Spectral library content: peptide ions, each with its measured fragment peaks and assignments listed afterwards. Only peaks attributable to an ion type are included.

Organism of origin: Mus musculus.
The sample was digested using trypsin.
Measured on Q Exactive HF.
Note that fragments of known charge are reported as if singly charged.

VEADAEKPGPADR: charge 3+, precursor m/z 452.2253
picco 155.082: 0.03 internal-PG
picco 158.092: 0.01 y1-NH3
picco 159.077: 0.02 internal-AD-CO
picco 175.119: 0.17 y1
picco 187.072: 0.05 internal-AD
picco 201.087: 0.03 internal-EA
picco 201.124: 0.29 a2
picco 229.118: 0.17 b2
picco 258.108: 0.09 internal-ADA
picco 298.104: 0.03 internal-EAD-H2O
picco 306.659: 0.03 y6++
picco 316.114: 0.04 internal-EAD
picco 387.152: 0.05 internal-EADA
picco 438.200: 0.01 internal-PGPAD
picco 458.236: 0.03 y4
picco 470.745: 0.06 y9++
picco 515.259: 0.08 y5
picco 594.300: 0.01 y6-H2O
picco 595.283: 0.01 y6-NH3
picco 612.311: 1.00 y6
picco 740.405: 0.15 y7
picco 869.448: 0.04 y8
picco 940.479: 0.01 y9
picco 1055.513: 0.12 y10
picco 1126.550: 0.41 y11
picco 1237.584: 0.11 y12-H2O
picco 1255.591: 0.25 y12
Match confidence: high, 99%